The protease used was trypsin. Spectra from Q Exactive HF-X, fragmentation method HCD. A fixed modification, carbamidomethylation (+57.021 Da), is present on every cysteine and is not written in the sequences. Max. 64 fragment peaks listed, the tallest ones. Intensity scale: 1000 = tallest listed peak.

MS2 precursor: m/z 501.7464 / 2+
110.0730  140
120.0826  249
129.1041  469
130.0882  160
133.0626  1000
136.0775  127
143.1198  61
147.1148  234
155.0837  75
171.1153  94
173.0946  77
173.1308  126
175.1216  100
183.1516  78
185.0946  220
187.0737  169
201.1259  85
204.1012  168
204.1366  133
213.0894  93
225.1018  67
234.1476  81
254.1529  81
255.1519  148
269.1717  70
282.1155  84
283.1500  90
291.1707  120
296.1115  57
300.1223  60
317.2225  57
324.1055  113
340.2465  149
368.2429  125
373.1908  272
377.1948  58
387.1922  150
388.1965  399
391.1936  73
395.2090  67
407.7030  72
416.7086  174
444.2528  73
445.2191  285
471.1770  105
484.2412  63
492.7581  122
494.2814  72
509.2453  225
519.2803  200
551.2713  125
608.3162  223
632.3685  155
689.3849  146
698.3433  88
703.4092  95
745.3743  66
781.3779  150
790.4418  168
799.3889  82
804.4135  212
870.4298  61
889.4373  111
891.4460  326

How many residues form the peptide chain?
It has 8 residues.

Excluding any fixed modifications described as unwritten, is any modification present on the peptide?
No, there is none to report.

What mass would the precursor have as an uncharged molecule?
Applying (m/z − 1.00728) × 2 yields 1001.478 Da.

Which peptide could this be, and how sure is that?
KVCYFTAN
Certainty: confident, 98%

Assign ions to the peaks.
{"imm(F)": 120.0826, "y1": 133.0626, "imm(Y)": 136.0775, "y2-17": 187.0737, "y2": 204.1012, "b6-18^2": 391.1936, "int. CYF": 471.1770, "b4": 551.2713, "b5": 698.3433, "b6-18": 781.3779, "b6": 799.3889, "b7": 870.4298}

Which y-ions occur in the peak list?
y1 and y2.

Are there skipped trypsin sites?
1 missed: after K1.

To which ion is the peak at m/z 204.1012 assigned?
The signal at m/z 204.1012 is annotated y2: the last 2 residues (AN), charge 1+.

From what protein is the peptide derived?
Small ribosomal subunit protein bS18 (rpsR, A0A2R8A482, Carnobacterium divergens), residues 13 to 20 (not unique: other genes encoding it, 1).